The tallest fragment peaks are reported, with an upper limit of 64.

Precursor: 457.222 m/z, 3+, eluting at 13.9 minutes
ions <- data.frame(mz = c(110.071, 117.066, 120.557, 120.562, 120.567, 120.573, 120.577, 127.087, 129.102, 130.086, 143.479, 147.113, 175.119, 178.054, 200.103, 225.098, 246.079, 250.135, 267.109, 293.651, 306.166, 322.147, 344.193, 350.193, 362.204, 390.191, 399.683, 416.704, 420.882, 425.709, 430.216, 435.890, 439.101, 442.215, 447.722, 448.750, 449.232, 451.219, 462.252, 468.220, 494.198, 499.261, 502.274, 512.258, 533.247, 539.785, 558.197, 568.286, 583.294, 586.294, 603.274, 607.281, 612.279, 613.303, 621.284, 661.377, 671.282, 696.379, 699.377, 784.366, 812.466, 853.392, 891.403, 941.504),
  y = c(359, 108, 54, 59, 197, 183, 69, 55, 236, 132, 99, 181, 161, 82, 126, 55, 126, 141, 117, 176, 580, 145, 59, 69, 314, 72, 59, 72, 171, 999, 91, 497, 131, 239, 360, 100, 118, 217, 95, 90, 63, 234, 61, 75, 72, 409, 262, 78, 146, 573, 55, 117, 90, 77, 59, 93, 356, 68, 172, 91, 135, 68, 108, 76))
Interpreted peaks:
110.071	imm(H)
117.066	a(1)
129.102	y(1)-H2O
130.086	y(1)-NH3
147.113	y(1)
225.098	int(SH)
250.135	y(5)++
267.109	int(HE)
293.651	y(6)++
344.193	y(4)-H2O
350.193	y(7)++
362.204	y(4)
435.890	p-CH4SO+++
451.219	p-H2O+++
462.252	y(9)-H2O++
494.198	b(4)-CH4SO
499.261	y(5)
533.247	b(9)++
539.785	y(10)++
558.197	b(4)
568.286	y(6)-H2O
586.294	y(6)
603.274	b(11)-H2O++
607.281	b(5)-CH4SO
612.279	b(11)++
613.303	y(11)++
671.282	b(5)
699.377	y(7)
784.366	b(6)
812.466	y(8)
853.392	b(7)-H2O
941.504	y(9)
Candidate: (+57.02)-SM(+15.99)HELISHGGTK
P(correct): 80%

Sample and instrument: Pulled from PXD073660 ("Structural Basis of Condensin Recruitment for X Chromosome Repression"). The sample was taken from Caenorhabditis elegans. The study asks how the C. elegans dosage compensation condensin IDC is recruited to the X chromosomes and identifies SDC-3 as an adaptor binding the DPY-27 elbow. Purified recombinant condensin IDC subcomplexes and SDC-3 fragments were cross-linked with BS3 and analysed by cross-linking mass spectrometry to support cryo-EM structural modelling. Experimental condition: treatment: BS3 cross-linking; dose: 0.5 mM BS3; extract: in-gel trypsin digest of cross-linked bands. The peptides result from digestion with trypsin. Source instrument: Orbitrap Ascend.